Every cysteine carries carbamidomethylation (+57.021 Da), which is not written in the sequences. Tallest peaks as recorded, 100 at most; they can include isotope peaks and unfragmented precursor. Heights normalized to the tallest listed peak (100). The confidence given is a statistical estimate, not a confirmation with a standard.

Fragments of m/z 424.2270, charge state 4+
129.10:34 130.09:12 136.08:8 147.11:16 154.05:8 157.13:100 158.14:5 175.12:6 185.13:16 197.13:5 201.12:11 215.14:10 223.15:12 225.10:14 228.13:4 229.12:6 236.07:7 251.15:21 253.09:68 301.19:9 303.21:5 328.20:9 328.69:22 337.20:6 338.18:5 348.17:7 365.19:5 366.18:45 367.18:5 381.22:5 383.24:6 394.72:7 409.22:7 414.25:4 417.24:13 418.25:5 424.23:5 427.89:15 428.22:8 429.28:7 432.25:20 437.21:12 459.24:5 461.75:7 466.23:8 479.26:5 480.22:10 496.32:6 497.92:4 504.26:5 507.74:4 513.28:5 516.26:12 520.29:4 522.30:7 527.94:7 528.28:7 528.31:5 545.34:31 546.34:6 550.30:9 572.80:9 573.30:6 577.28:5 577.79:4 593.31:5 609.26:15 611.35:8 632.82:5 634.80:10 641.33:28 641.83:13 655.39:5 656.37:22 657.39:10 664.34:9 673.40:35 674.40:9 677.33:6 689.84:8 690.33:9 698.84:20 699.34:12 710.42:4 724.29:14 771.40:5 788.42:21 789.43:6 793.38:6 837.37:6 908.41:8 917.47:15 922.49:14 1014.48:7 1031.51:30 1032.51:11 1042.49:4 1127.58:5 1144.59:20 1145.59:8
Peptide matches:
1. LAIDHLNEDQLREK, 99%
Mods: none
Elemental formula: C72H120N22O25
Precursor error: -0.4 ppm
Intensity explained: 76%
Bond coverage: 11 of 13
Organism: Homo sapiens
Measured neutral mass: 1692.879 Da
Residues the ladder does not order: L1-A2, R12-E13
Assignments: y1 147.11, y3 432.25, y4 545.34, y5 673.40, y5++ 337.20, y6 788.42, y6++ 394.72, y7 917.47, y7++ 459.24, y8 1031.51, y8++ 516.26, y9 1144.59, y9++ 572.80, y10++ 641.33, y10+++ 427.89, y11++ 698.84, y11+++ 466.23, b2 185.13, b5 550.30, y1-H2O 129.10, y1-NH3 130.09, y3-H2O 414.25, y4-NH3 528.31, y5-H2O 655.39, y5-NH3 656.37, y5-H2O++ 328.20, y5-NH3++ 328.69, y6-NH3 771.40, y8-NH3 1014.48, y8-NH3++ 507.74, y10-NH3++ 632.82, y11-H2O++ 689.84, y11-NH3++ 690.33, a2 157.13, a5 522.30, precursor++++ 424.23, internal ID-CO 201.12, internal HL-CO 223.15, internal DH-CO 225.10, internal LN 228.13, internal ID 229.12, internal HL 251.15, internal DH 253.09, internal HLN 365.19, internal IDH 366.18, internal AIDH 437.21, internal IDHL 479.26, internal DHLN 480.22, internal DQLR 513.28, a2 isotope 158.14, internal IDH isotope 367.18, y10+++ isotope 428.22, y4 isotope 546.34, y9++ isotope 573.30, y10++ isotope 641.83, y5 isotope 674.40, y11++ isotope 699.34, y6 isotope 789.43, y8 isotope 1032.51, y9 isotope 1145.59

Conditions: This one is from Homo sapiens. The fragments were produced by HCD.